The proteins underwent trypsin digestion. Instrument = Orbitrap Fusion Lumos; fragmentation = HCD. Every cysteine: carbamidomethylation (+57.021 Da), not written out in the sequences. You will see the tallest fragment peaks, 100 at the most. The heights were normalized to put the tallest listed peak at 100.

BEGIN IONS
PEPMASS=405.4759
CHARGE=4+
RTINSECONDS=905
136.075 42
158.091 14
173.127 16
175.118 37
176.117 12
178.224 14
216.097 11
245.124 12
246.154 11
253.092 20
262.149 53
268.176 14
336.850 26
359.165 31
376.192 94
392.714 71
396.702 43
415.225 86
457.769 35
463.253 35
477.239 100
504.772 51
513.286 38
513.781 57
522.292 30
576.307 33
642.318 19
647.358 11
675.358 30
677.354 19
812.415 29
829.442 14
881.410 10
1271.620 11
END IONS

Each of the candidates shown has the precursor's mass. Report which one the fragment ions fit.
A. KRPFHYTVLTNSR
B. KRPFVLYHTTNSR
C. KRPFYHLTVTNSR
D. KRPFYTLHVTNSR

Option C.

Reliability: 99%
Annotated peaks:
- y1, 175.118
- y2, 262.149
- y3, 376.192
- y4, 477.239
- y5, 576.307
- y6, 677.354
- b6, 829.442
- b6²⁺, 415.225
- b8²⁺, 522.292
- y1-NH3, 158.091
- y2-NH3, 245.124
- y3-NH3, 359.165
- b2-NH3, 268.176
- b5-NH3, 675.358
- b6-NH3, 812.415
- b7-NH3²⁺, 463.253
- b8-H2O²⁺, 513.286
- b8-NH3²⁺, 513.781
- int TN, 216.097
- Y immonium, 136.075